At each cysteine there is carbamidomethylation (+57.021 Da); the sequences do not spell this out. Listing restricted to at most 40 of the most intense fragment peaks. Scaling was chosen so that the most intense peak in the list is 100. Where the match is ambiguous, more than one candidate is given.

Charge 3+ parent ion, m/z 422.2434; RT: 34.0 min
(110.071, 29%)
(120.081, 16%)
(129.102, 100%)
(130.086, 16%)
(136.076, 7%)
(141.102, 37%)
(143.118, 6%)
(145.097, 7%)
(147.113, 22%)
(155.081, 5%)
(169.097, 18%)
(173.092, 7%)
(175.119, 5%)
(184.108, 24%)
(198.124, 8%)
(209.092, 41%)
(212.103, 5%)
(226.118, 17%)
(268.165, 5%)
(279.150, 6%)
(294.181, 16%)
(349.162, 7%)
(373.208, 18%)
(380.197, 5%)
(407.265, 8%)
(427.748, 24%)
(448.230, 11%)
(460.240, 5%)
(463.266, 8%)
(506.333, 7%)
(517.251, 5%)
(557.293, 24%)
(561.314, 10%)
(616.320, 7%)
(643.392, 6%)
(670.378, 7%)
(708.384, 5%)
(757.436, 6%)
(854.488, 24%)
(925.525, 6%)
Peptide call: NKPAPNHVIFK
Conf.: 0.99
Modified residues: none; Mass error: -0.3 ppm; Source protein: S-arrestin (SAG, P08168); Species: Bos taurus; Observed mass: 1263.708 Da; Residues whose order the peaks leave open: N1-P3
Assignments:
* 129.102 = y1-H2O
* 110.071 = imm. H
* 854.488 = y7
* 427.748 = y7++
* 147.113 = y1
* 226.118 = b2-NH3
* 130.086 = y1-NH3
* 120.081 = imm. F
* 294.181 = y2
* 448.230 = internal PNHV
* 561.314 = internal PNHVI
* 463.266 = y8++
* 407.265 = y3
* 349.162 = internal PNH
* 616.320 = internal PAPNHV
* 506.333 = y4
* 643.392 = y5
* 925.525 = y8
* 757.436 = y6
* 380.197 = b7++
* 517.251 = internal PAPNH
* 708.384 = internal PNHVIF

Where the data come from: Taxon: Bos taurus. Cleaved with trypsin. Note that the data were acquired on Orbitrap Exploris 480 with HCD fragmentation.